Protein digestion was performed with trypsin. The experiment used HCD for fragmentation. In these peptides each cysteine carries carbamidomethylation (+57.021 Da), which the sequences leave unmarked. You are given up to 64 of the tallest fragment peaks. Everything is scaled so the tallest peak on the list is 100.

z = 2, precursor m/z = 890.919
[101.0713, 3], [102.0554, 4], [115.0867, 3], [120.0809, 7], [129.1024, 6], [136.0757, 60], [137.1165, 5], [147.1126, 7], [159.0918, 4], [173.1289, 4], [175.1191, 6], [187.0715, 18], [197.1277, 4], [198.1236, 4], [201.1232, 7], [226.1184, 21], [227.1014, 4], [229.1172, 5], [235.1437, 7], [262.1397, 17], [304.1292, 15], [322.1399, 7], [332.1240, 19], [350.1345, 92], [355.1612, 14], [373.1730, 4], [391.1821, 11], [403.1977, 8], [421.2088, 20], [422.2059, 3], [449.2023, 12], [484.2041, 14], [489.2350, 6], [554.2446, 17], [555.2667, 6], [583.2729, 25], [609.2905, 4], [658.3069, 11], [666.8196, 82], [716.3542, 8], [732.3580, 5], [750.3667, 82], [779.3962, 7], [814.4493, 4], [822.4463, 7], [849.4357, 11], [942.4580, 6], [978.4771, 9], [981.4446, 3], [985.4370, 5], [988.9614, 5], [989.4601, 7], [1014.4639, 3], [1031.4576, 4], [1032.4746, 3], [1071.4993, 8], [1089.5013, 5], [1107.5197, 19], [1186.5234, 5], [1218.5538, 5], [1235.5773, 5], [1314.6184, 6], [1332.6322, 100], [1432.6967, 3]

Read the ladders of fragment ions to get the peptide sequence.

The precursor at m/z 890.919 with charge 2+ has a neutral mass of 1779.823 Da.

y series (read from the C-terminus; start 19.018, water plus a proton):
y1 147.1126: +128.0948 = K
y2 262.1397: +115.0271 = possibly D
y3 391.1821: +129.0424 = E
y4 554.2446: +163.0625 = Y
y6 750.3667: +196.1221 = a gap that could be P + V
y7 849.4357: +99.0690 = V
y8 978.4771: +129.0414 = E
y9 1107.5197: +129.0426 = E
y10 1235.5773: +128.0576 = Q
y11 1332.6322: +97.0549 = P
Gap from the last y ion to MH+: 448.20 = an unread stretch

The b ladder begins at 1.007 (a proton) and is read from the N-terminus:
b(n) 187.0715: +186.0642 = a gap that could be W, or A + D, or E + G
b(n) 350.1345: +163.0630 = Y
b(n) 449.2023: +99.0678 = V

Partial sequence: <186.0642>YVPQEEV<196.1221>YE<115.0271>K.

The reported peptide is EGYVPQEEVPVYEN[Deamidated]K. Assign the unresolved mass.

- EG: calculated 186.064, observed 186.0642
- PV: calculated 196.121, observed 196.1221
- N[Deamidated]: calculated 115.027, observed 115.0271
The peptide's calculated mass is 1779.820 Da.

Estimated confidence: firm
Identified fragments:
101.0713	imm Q
102.0554	a1
129.1024	y1-H2O
136.0757	imm Y
147.1126	y1
187.0715	b2
197.1277	int(VP)
198.1236	int(PQ-CO)
201.1232	int(EV-CO)
226.1184	int(PQ)
229.1172	int(EV)
262.1397	y2
322.1399	a3
332.1240	b3-H2O
350.1345	b3
355.1612	int(PQE)
373.1730	y3-H2O
391.1821	y3
421.2088	a4
449.2023	b4
484.2041	int(PQEE)
489.2350	int(PVYE)
554.2446	y4
583.2729	int(PQEEV)
609.2905	y10-H2O++
658.3069	y11-NH3++
666.8196	y11++
716.3542	y12++
732.3580	y6-H2O
750.3667	y6
849.4357	y7
978.4771	y8
1089.5013	y9-H2O
1107.5197	y9
1218.5538	y10-NH3
1235.5773	y10
1314.6184	y11-H2O
1332.6322	y11